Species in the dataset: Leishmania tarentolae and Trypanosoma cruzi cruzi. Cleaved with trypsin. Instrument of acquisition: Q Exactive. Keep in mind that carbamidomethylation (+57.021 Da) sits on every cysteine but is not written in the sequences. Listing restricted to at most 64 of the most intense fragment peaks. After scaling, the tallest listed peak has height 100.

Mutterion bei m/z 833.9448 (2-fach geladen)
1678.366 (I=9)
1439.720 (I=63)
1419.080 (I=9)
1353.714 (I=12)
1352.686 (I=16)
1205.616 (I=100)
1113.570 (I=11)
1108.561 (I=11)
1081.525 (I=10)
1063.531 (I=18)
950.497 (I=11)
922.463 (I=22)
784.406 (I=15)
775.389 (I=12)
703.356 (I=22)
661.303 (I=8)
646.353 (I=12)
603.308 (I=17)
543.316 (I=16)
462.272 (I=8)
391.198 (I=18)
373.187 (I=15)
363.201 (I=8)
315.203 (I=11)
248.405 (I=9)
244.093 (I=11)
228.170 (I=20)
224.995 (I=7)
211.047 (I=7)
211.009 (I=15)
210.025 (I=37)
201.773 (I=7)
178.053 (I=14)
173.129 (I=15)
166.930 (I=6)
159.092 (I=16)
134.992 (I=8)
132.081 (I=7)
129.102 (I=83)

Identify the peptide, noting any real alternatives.
VKSFPSVFELSSPSR 0.99

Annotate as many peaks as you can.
{"y(11)": 1205.616, "y(13)": 1439.720, "y(8)": 922.463, "b(2)": 228.170, "y(11)^2": 603.308, "y(12)": 1352.686, "y(14)^2": 784.406, "y(7)": 775.389, "b(6)": 646.353, "y(10)": 1108.561, "b(3)": 315.203, "b(4)": 462.272, "int. KSF": 363.201}

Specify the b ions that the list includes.
b2, b3, b4 and b6.

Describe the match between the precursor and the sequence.
theoretical_mz=833.9436; error=+1.5 ppm.